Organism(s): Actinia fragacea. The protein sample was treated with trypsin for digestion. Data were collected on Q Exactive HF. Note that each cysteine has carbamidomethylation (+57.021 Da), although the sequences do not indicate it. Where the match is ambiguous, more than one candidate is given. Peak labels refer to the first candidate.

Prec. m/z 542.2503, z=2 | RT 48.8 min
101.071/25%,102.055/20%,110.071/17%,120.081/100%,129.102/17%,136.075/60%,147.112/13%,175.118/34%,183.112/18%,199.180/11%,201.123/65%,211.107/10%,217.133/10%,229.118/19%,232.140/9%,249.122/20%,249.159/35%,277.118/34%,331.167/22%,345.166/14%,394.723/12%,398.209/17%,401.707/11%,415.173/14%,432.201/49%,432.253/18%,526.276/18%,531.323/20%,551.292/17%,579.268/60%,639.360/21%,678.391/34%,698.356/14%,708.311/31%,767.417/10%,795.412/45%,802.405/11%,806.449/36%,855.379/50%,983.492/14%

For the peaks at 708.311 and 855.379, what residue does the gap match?
The interval measures 147.068 and matches phenylalanine (F), residue mass 147.068.

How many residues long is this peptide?
The peptide is 8 residues long.

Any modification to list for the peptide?
No reportable modification.

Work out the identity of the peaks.
a1 102.055; imm F 120.081; y1 175.118; a2 201.123; b2-18 211.107; b2 229.118; internal-FE-28 249.122; internal-FE 277.118; y3-17 415.173; y3 432.201; y4 579.268; y5 708.311; y6 855.379

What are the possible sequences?
EVFEFPCR, 99%

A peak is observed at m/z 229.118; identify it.
At m/z 229.118: b2, corresponding to the first 2 residues (EV), charge 1+.

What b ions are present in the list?
b2.